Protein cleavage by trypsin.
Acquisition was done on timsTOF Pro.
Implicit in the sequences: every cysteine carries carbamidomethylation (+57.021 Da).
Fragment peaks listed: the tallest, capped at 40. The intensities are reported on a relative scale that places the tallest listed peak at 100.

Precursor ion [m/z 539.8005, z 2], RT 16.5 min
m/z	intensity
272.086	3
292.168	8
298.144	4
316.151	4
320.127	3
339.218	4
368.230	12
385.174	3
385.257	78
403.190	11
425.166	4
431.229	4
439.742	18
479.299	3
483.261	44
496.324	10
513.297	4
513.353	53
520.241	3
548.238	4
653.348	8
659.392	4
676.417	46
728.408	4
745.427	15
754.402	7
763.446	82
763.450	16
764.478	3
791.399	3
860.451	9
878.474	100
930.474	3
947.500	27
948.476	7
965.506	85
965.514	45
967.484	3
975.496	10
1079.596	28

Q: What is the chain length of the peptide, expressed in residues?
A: Residue count: 9.

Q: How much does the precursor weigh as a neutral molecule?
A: With 1.00728 as the proton mass, (m/z − 1.00728) × 2 = 1077.586 Da.

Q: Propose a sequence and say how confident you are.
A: LSDSYKPLR - 99%

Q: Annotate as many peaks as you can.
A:
y3: 385.26
y4: 513.35
y5: 676.42
y6: 763.45
y7: 878.47
y7++: 439.74
y8: 965.51
y8++: 483.26
b3: 316.15
b4: 403.19
b7: 791.40
y3-NH3: 368.23
y4-NH3: 496.32
y5-NH3: 659.39
y6-H2O: 745.43
y7-H2O: 860.45
y7-NH3++: 431.23
y8-H2O: 947.50
y8-NH3: 948.48
b3-H2O: 298.14
b4-H2O: 385.17
b5-H2O: 548.24
int YK: 292.17